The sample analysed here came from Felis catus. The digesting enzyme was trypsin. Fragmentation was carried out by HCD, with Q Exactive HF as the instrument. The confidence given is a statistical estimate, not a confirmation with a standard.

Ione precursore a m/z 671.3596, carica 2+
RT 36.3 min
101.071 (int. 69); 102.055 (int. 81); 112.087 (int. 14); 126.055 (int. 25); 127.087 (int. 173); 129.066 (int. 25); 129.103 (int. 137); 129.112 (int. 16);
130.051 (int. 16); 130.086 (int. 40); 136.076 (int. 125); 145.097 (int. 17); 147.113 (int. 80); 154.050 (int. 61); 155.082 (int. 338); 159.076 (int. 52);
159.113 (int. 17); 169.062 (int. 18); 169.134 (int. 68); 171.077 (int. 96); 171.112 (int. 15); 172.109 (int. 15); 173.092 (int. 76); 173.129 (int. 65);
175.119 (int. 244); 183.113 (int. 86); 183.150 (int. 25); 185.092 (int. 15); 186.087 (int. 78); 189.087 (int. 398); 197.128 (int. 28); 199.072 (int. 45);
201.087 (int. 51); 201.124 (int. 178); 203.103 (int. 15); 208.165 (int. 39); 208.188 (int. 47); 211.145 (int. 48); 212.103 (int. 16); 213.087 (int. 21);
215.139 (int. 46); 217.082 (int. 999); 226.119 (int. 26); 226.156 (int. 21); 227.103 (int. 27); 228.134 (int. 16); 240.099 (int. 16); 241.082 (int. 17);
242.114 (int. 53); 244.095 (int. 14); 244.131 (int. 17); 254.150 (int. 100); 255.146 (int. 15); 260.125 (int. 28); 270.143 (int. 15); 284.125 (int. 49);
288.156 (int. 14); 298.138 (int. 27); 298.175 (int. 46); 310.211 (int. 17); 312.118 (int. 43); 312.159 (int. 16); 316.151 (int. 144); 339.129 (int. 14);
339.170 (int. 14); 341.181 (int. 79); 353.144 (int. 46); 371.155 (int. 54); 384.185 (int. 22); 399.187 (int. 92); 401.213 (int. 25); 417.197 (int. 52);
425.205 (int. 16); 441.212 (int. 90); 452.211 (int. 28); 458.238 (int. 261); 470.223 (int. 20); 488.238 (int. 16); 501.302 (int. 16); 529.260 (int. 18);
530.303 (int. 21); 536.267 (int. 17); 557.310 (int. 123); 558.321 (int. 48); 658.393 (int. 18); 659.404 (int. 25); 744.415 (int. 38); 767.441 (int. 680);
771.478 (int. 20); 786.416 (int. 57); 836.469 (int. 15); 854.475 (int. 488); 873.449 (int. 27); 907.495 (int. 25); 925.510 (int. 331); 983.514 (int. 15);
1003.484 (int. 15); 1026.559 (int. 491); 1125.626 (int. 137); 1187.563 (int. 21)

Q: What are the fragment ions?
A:
102.06	imm. E
112.09	imm. R-NH3
127.09	GP-CO internal
145.10	TA-CO internal
155.08	GP internal
159.08	AS internal
173.09	TA internal
173.13	VT-CO internal
175.12	y1
183.11	VT-H2O internal
183.15	PL-CO internal
185.09	SP internal
189.09	a2
199.07	b2-H2O
201.12	VT internal
211.15	PL internal
217.08	b2
227.10	PE internal
242.11	TAS-H2O internal
254.15	VGP internal
260.13	TAS internal
284.13	GPE internal
288.16	a3
298.14	b3-H2O
298.18	SPL internal
310.21	PLV internal
316.15	b3
384.19	y3-NH3
399.19	b4-H2O
401.21	y3
417.20	b4
441.21	y4-NH3
458.24	y4
470.22	b5-H2O
488.24	b5
557.31	y5
767.44	y7
836.47	y8-H2O
854.48	y8
907.50	y9-H2O
925.51	y9
1026.56	y10
1125.63	y11

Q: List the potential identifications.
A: SEVTASPLVGPER, 99%